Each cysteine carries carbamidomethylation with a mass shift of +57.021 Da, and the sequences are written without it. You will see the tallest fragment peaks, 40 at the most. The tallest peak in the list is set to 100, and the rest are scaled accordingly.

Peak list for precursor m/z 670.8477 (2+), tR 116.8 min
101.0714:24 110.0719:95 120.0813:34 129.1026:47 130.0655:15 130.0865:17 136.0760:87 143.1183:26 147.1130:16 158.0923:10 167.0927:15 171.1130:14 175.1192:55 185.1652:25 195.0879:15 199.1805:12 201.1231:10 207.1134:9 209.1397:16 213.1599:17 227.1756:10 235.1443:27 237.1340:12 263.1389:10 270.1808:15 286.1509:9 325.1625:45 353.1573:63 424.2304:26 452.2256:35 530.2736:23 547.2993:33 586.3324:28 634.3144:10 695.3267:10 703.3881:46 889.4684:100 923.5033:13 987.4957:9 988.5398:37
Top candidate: TGGHVWGVPFQR
Chance of being right: 0.99
PTMs: none | Elemental formula: C62H89N19O15 | Intensity explained: 63% | Protein match: ABC transporter, solute-binding protein (L490_4764, A0ABR4RG92) | Taxon: Bordetella bronchiseptica | Precursor neutral mass: 1339.681 Da | Residues the ladder does not order: T1-H4, P9-Q11
Fragment ions: 175.1192 is y1, 547.2993 is y4, 703.3881 is y6, 889.4684 is y7, 988.5398 is y8, 353.1573 is b4, 452.2256 is b5, 695.3267 is b7, 158.0923 is y1-NH3, 286.1509 is y2-NH3, 530.2736 is y4-NH3, 325.1625 is a4, 424.2304 is a5, 167.0927 is internal GH-CO, 195.0879 is internal GH, 209.1397 is internal HV-CO, 237.1340 is internal HV, 101.0714 is imm(Q), 110.0719 is imm(H), 120.0813 is imm(F)

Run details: Sample species: Bordetella bronchiseptica. Conditions of this sample: material: cells; medium: Stainer-Scholte medium. The digest was prepared with trypsin. The measurements were made on Q Exactive.